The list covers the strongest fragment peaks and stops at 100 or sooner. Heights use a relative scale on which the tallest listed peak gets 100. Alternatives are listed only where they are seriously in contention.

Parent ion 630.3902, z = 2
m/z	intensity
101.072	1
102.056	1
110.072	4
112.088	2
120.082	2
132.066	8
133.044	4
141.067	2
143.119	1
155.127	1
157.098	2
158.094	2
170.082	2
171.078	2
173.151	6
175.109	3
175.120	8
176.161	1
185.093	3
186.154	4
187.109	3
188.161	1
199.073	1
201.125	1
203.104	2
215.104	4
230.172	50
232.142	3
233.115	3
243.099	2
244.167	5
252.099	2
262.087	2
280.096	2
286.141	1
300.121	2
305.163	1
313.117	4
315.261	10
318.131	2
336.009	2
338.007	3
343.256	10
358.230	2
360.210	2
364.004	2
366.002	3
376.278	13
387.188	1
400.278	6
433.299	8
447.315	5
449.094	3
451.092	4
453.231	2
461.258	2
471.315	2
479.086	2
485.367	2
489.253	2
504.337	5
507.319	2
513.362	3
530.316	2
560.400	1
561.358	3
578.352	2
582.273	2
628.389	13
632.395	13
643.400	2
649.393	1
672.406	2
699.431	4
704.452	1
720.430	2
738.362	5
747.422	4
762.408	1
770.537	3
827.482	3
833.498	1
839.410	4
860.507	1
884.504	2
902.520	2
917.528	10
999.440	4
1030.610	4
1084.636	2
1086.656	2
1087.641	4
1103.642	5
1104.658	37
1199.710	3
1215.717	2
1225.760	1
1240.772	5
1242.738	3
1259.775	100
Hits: {"[TMT6plex]-IGLDAQGK[TMT6plex]": "confident"}
PTMs: a TMT 6/10/11-plex tag on the N-terminus and a TMT 6/10/11-plex tag on K8
Molecular formula: C50[13C]8H100N12[15N]2O16
Calculated monoisotopic mass: 1258.7651 Da
Cleavages seen: 7 of 7
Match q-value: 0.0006
Protein: Aerobic-type carbon monoxide dehydrogenase homolog, large subunit (coxL2, Q0KDS2)
Location: 479-486
Taxon: Cupriavidus necator
Order taken from the database: none
Interpreted peaks: 101.07 (immonium Q), 230.17 (cleaved tag), 286.14 (GLD internal), 315.26 (a1), 343.26 (b1), 376.28 (y1), 400.28 (b2), 433.30 (y2), 485.37 (a3), 513.36 (b3), 561.36 (y3), 628.39 (b4), 632.40 (y4), 699.43 (b5), 747.42 (y5), 827.48 (b6), 860.51 (y6), 884.50 (b7), 917.53 (y7), 1259.78 (precursor)

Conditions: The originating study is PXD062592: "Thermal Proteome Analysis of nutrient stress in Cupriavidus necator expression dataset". Organism(s): Cupriavidus necator H16. Sample details: strain: H16; material: cells. The peptides result from digestion with trypsin. Spectra were acquired on Q Exactive. Processing: isotope clusters collapsed and converted to charge 1; other peaks left as measured.